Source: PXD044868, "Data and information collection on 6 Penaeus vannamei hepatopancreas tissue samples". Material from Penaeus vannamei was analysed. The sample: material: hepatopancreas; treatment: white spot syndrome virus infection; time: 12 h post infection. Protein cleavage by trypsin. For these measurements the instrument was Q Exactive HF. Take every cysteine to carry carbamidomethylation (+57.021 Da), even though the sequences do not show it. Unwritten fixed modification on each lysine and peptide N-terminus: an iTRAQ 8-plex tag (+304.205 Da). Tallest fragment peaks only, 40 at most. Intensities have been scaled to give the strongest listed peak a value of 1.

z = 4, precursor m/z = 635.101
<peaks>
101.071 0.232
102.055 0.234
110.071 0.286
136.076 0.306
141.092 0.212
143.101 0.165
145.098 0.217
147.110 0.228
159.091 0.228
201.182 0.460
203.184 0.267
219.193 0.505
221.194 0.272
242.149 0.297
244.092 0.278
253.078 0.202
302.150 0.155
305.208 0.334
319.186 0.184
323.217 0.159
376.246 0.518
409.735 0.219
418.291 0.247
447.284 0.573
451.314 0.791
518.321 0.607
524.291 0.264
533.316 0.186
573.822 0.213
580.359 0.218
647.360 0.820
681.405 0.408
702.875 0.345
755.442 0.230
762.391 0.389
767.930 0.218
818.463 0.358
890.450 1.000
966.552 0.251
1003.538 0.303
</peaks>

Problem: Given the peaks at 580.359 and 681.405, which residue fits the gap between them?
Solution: A difference of 101.046 is observed; it matches threonine (T), residue mass 101.048.

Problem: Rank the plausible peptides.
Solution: AAAEDQLLQFVTQHTEK
Probability: 99%

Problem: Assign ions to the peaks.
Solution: 890.450 b6 | 647.360 b4 | 451.314 y1 | 518.321 b3 | 447.284 b2 | 376.246 b1 | 681.405 y3 | 762.391 b5 | 818.463 y4 | 702.875 y9-NH3(2+) | 1003.538 b7 | 242.149 internal-QL | 110.071 immonium H | 244.092 internal-DQ | 524.291 y6(2+) | 102.055 immonium E | 101.071 immonium Q | 409.735 y4(2+) | 767.930 y10(2+) | 580.359 y2 | 573.822 y7(2+)

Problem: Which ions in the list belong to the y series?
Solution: y1, y2, y3, y4, y6, y7 and y10.